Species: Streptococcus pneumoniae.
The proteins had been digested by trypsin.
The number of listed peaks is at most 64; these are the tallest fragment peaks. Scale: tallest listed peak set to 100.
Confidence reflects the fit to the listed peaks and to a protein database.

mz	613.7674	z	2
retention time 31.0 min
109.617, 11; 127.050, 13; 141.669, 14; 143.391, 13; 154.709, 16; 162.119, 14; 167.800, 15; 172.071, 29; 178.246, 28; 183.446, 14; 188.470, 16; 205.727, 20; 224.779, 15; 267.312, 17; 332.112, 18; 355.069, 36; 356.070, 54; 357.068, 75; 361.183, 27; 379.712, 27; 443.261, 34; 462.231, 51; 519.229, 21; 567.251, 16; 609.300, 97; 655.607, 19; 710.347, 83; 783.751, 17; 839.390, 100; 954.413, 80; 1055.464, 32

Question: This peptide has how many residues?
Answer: 11 residues in total.

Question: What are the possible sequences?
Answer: GNTDETFTEGR, almost certain, 99%

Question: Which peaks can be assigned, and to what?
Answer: 172.07 b2, 361.18 y3, 462.23 y4, 519.23 y9-H2O^2, 609.30 y5, 710.35 y6, 839.39 y7, 954.41 y8, 1055.46 y9

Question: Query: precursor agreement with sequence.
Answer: Calculated m/z 613.7678 implies an error of -0.7 ppm.

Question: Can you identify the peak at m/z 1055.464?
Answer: Assignment for m/z 1055.464: y9, i.e. the last 9 residues (TDETFTEGR), charge 1+.

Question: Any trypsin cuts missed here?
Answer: None were missed.

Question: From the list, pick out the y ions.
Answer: y3, y4, y5, y6, y7, y8 and y9.